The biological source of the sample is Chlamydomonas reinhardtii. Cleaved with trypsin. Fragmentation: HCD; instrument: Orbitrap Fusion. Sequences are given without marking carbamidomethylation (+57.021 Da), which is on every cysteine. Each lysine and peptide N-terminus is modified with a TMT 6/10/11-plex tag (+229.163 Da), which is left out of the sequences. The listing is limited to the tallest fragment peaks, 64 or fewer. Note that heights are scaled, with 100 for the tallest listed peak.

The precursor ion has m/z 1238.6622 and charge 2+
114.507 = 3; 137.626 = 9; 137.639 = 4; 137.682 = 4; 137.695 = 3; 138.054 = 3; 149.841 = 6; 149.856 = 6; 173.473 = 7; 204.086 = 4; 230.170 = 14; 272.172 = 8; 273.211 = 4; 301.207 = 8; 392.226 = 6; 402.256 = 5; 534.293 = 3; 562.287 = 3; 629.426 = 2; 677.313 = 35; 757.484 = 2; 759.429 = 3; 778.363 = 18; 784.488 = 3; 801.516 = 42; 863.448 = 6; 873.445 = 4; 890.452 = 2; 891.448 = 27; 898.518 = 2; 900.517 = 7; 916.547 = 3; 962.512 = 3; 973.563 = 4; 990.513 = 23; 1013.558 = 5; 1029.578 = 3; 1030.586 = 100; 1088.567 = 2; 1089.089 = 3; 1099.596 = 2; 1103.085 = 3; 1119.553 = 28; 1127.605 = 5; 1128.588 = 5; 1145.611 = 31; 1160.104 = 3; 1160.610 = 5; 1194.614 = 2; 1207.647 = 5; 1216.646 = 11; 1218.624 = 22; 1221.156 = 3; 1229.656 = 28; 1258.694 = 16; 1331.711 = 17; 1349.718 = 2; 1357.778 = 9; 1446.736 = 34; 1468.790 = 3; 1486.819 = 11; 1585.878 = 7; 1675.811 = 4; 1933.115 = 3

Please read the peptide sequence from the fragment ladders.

Charge 2+ and m/z 1238.6622 put the neutral mass of the precursor at 2475.310 Da.

The y ions, taken from the C-terminus, build up from water plus a proton (19.018):
y2 272.172: +253.154 = tentatively P + R, order unknown
y3 629.426: +357.254 = K(+229.16)
y5 801.516: +172.090 = tentatively A + T, order unknown
y6 916.547: +115.031 = D
y7 973.563: +57.016 = G
y8 1030.586: +57.023 = G
y9 1145.611: +115.025 = maybe D
y10 1258.694: +113.083 = L/I
y11 1357.778: +99.084 = V
y12 1486.819: +129.041 = E
y13 1585.878: +99.059 = V
Interval from the last y ion to the full peptide (MH+): 890.44 = unidentified residues

Reading the b ions from the N-terminus, with a proton (1.007) as the start:
b1 301.207: +300.200 = A with the terminal +229.16
b2 402.256: +101.049 = T
b3 562.287: +160.031 = C(+57.02)
b4 677.313: +115.026 = D
b5 778.363: +101.050 = T
b6 891.448: +113.085 = L/I
b7 990.513: +99.065 = V
b8 1119.553: +129.040 = E
b9 1218.624: +99.071 = V
b10 1331.711: +113.087 = L/I
b11 1446.736: +115.025 = maybe D
b ion 1675.811: +229.075 = tentatively D + N, order unknown

Putting the steps together: ATCDTLVEVL[115.025]GGD[172.090]K[253.154]. This is not a full sequence. L is written for L/I.

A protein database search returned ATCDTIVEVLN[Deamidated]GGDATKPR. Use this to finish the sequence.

N[Deamidated] accounts for the 115.025 gap (calc. 115.027).
AT accounts for the 172.090 gap (calc. 172.085).
PR accounts for the 253.154 gap (calc. 253.154).
Whole peptide: calculated 2475.304 Da, measured 2475.310.

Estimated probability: 99%
Peak identities: 230.170 (tag ion); 272.172 (y(2)); 273.211 (a(1)); 301.207 (b(1)); 402.256 (b(2)); 534.293 (a(3)); 562.287 (b(3)); 629.426 (y(3)); 677.313 (b(4)); 778.363 (b(5)); 784.488 (y(5)-NH3); 801.516 (y(5)); 863.448 (a(6)); 873.445 (b(6)-H2O); 891.448 (b(6)); 900.517 (y(15)(2+)); 916.547 (y(6)); 973.563 (y(7)); 990.513 (b(7)); 1013.558 (y(8)-NH3); 1030.586 (y(8)); 1088.567 (y(18)(2+)); 1103.085 (b(17)(2+)); 1119.553 (b(8)); 1127.605 (y(9)-H2O); 1128.588 (y(9)-NH3); 1145.611 (y(9)); 1218.624 (b(9)); 1229.656 (precursor-H2O(2+)); 1258.694 (y(10)); 1331.711 (b(10)); 1357.778 (y(11)); 1446.736 (b(11)); 1468.790 (y(12)-H2O); 1486.819 (y(12)); 1585.878 (y(13)); 1675.811 (b(14))